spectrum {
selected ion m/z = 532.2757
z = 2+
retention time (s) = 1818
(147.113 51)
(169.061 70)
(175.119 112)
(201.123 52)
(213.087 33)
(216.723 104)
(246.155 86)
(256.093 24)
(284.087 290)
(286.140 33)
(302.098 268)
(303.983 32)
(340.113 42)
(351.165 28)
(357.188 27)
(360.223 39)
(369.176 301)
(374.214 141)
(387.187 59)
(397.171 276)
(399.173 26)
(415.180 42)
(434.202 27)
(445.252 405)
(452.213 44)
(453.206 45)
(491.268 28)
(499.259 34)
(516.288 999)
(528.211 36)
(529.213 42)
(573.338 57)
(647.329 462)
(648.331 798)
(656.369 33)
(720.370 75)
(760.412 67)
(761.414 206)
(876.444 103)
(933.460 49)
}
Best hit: ETIM(ox)NVNVK
Confidence in the match: 90%
Modified residues: oxidation on M4
Theoretical neutral mass: 1062.5379 Da
Precursor error: -1.0 ppm
Intensity explained: 5%
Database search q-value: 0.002
Labelled peaks:
  720.370 y6
  573.338 y5
  147.113 y1
  360.223 y3
  656.369 y6-CH4SO
  213.087 b2-H2O
Probably mixed in: EGDLMAAQAR, charge 2, m/z 531.26; its peaks: y1 175.119, y2 246.155, b3 302.098, y3 374.214, b4 415.180, y4 445.252, y5 516.288, y6 647.329, y7 760.412

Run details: The sample originates from Bos taurus. Experimental condition: material: testes parenchyma. Peptides were generated by digestion with trypsin. The instrument was Q Exactive, and the fragmentation method was HCD.